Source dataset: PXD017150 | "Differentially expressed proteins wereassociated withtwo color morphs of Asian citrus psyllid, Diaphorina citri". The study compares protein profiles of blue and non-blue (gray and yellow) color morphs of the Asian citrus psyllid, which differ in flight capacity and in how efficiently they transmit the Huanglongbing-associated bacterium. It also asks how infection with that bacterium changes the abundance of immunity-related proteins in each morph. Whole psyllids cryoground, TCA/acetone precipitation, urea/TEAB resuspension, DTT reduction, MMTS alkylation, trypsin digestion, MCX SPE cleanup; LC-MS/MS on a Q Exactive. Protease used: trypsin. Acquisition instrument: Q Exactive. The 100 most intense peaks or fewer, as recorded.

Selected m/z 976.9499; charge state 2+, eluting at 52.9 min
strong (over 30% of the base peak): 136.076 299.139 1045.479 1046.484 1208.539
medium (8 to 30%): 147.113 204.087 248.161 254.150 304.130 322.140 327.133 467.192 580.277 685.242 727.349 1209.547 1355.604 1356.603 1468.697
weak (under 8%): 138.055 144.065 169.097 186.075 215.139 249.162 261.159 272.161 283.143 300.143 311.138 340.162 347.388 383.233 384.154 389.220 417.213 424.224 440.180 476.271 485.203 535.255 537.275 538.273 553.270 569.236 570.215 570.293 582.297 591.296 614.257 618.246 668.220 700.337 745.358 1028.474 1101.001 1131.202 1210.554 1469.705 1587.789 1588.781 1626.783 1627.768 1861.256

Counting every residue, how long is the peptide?
It has 16 residues.

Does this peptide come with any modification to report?
None.

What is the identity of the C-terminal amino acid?
Lysine [K].

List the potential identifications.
{"YYGTLFYPNQDDDITK": 0.99}

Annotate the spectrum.
147.11 = y1 | 248.16 = y2 | 476.27 = y4 | 591.30 = y5 | 1045.48 = y9 | 1208.54 = y10 | 1355.60 = y11 | 1468.70 = y12 | 1626.78 = y14 | 327.13 = b2 | 384.15 = b3 | 485.20 = b4 | 745.36 = b6 | 467.19 = b4-H2O | 580.28 = b5-H2O | 727.35 = b6-H2O | 299.14 = a2 | 215.14 = TL internal | 254.15 = GTL-H2O internal | 261.16 = LF internal | 272.16 = GTL internal | 283.14 = FY-CO internal | 304.13 = YGT-H2O internal | 311.14 = FY internal | 322.14 = YGT internal | 340.16 = PNQ internal | 424.22 = LFY internal | 570.22 = PNQDD internal | 685.24 = PNQDDD internal | 136.08 = immonium Y | 249.16 = y2 iso1 | 300.14 = a2 iso1 | 1046.48 = y9 iso1 | 1209.55 = y10 iso1 | 1210.55 = y10 iso2 | 1356.60 = y11 iso1 | 1469.71 = y12 iso1

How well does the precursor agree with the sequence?
By calculation the m/z is 976.9493, which means an error of +0.7 ppm.